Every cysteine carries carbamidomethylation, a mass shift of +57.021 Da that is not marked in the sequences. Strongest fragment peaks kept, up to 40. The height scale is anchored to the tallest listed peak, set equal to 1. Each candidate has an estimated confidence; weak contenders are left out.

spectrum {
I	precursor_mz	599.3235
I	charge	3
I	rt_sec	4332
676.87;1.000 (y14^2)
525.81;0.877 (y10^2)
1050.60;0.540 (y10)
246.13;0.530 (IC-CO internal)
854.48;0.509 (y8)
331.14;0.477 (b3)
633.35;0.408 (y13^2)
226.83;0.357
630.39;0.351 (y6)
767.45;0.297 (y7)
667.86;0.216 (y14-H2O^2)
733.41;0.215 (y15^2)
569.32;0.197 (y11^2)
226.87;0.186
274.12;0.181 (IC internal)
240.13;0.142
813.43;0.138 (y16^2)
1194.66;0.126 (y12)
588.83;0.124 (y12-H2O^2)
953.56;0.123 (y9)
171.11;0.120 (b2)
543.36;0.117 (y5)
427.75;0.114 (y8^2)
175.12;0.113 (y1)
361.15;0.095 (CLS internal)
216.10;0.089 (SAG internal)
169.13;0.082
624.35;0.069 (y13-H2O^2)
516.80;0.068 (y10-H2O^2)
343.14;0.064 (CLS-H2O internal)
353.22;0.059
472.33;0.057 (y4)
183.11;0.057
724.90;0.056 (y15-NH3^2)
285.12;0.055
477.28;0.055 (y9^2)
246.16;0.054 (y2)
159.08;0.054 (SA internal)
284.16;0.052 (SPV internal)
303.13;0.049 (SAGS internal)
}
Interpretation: GICLSAGSPVSHSALIAR - 99%
Mods: only the fixed ones
Backbone bonds with an ion: 15 of 17
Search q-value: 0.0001
Precursor neutral mass: 1794.949 Da
Order not fixed by the main ion series: G1-I2

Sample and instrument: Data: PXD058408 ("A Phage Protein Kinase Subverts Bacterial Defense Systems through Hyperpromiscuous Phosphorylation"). This one is from Escherichia coli. Sample details: material: cells. The proteins had been digested by trypsin. MS2 fragmentation method: HCD.